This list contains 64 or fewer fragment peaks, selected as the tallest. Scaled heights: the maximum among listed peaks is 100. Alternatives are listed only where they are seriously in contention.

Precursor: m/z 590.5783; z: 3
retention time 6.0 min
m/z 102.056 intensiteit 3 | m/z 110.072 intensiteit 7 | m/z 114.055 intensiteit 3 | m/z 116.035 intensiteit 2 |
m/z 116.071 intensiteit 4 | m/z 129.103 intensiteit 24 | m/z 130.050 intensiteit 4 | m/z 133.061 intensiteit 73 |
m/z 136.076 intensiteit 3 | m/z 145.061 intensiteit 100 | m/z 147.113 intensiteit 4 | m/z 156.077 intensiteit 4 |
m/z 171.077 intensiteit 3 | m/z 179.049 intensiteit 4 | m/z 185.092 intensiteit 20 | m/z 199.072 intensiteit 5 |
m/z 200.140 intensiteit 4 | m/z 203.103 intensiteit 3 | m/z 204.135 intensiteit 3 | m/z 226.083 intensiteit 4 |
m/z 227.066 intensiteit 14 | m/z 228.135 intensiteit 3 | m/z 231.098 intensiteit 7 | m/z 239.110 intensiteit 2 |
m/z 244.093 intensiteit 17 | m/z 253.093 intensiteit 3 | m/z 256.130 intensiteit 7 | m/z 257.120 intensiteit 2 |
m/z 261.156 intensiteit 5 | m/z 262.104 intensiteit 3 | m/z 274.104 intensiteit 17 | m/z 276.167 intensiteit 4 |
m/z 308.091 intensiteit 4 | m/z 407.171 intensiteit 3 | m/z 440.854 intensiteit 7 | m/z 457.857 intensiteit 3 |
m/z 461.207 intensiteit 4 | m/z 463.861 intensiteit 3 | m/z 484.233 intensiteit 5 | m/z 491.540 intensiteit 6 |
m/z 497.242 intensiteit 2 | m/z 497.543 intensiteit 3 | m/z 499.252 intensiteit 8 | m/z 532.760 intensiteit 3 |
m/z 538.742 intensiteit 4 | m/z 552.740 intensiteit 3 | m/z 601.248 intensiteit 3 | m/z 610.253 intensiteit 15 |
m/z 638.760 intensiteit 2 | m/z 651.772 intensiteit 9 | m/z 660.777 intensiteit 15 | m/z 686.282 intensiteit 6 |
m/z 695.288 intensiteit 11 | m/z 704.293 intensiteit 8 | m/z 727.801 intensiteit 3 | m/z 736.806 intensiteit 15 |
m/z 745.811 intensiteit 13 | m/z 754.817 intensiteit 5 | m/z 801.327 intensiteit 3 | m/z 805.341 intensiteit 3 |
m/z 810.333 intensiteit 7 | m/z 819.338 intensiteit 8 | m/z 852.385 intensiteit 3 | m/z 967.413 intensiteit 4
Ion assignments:
| m/z | ion |
|---|---|
| 133.061 | y1 +N |
| 262.104 | y2 +E |
| 114.055 | b1 +(ac)-A |
| 185.092 | b2 +A |
| 256.130 | b3 +A |
| 499.252 | b5 +KD |
| 852.385 | b8 +SHE |
| 967.413 | b9 +D |
| 552.740 | b10^2 +H |
| 610.253 | b11^2 +D |
| 660.777 | b12^2 +T |
| 704.293 | b13^2 +S |
| 754.817 | b14^2 +T |
| 819.338 | b15^2 +E |
| 116.035 | y1-NH3 |
| 244.093 | y2-H2O |
| 601.248 | b11-H2O^2 |
| 651.772 | b12-H2O^2 |
| 695.288 | b13-H2O^2 |
| 745.811 | b14-H2O^2 |
| 810.333 | b15-H2O^2 |
| 228.135 | a3 |
| 200.140 | int. AK |
| 203.103 | int. TE-CO |
| 231.098 | int. TE |
| 253.093 | int. DH |
| 102.056 | E immonium |
| 110.072 | H immonium |
Candidates, best first:
  (ac)-AAAKDSHEDHDTSTEN (confident)
Mods: acetylation on the N-terminus
Formula: C69H104N22O33
Calculated mass: 1768.7136 Da
Mass error: -0.3 ppm
Explained intensity: 48%
Source protein: Ran-specific GTPase-activating protein (Ranbp1, P34022)
Protein positions: 2-17

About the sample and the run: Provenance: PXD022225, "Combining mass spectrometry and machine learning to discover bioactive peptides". The sample derives from Mus musculus. The experiment did not involve protease digestion of the sample. The spectra were recorded with HCD fragmentation.